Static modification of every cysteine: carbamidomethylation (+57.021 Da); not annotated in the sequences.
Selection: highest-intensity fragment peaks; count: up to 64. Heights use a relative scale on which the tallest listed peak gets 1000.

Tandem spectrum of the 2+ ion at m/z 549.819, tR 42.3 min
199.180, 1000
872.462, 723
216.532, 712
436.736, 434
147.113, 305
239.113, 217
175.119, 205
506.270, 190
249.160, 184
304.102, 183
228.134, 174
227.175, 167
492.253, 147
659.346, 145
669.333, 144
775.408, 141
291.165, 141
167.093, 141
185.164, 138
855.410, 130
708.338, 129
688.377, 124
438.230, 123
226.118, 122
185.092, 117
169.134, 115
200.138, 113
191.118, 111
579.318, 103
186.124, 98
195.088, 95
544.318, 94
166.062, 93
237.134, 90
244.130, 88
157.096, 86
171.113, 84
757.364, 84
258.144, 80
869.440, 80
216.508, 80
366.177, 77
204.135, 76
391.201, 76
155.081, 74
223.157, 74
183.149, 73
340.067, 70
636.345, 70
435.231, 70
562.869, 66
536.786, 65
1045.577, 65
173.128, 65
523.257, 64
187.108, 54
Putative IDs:
1. IIPSHLAYGK, 0.99
Calculated mass: 1097.6233 Da
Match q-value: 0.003
Species: Bos taurus
Cleavage: one end was not made by the enzyme
Peak assignments:
147.11	y1
186.12	y2-H2O
187.11	y2-NH3
199.18	a2
204.14	y2
227.18	b2
436.74	y8 2+
438.23	y4
506.27	PSHLA internal
669.33	PSHLAY internal
688.38	y6
775.41	y7
872.46	y8

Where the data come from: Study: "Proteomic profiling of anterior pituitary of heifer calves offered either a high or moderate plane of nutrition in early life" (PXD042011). Taxonomy: Bos taurus. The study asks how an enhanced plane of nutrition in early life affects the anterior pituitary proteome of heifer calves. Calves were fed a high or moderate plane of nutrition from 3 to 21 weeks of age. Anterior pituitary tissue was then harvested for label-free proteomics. Recorded for this sample: material: anterior pituitary; time: 21 weeks of age. The peptides come from proteins digested with trypsin. Measured on Q Exactive HF (HCD).